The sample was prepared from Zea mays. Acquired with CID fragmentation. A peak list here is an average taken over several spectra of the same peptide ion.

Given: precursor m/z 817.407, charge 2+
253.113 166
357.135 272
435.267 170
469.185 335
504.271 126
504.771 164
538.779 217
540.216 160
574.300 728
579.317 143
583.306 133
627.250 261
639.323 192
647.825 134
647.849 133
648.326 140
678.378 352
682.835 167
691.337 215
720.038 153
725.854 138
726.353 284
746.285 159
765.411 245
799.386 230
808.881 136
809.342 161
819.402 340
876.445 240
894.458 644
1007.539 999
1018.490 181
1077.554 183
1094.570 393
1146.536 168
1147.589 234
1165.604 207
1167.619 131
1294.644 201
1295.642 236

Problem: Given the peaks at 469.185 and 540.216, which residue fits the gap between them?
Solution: The gap comes to 71.031. The residue that fits is alanine (A), residue mass 71.037.

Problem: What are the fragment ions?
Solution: [(253.113, "y2"), (435.267, "b4"), (469.185, "y4"), (504.271, "b10++"), (538.779, "b11-H2O++"), (540.216, "y5"), (574.300, "b12-H2O++"), (579.317, "b6"), (583.306, "b12++"), (627.250, "y6"), (647.825, "b13++"), (648.326, "b13++ isotope"), (678.378, "b7"), (691.337, "b14++"), (725.854, "b15-H2O++"), (765.411, "b8"), (808.881, "prec-NH3++"), (876.445, "b9-H2O"), (894.458, "b9"), (1007.539, "b10"), (1094.570, "b11"), (1147.589, "b12-H2O"), (1165.604, "b12"), (1294.644, "b13"), (1295.642, "b13 isotope")]

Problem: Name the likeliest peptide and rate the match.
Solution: HLLASGVSEISAESSF (prob. 99%)

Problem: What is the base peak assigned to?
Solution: The m/z 1007.539 peak is b10, meaning the first 10 residues (HLLASGVSEI), charge 1+.

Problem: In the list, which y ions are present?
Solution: y2, y4, y5 and y6.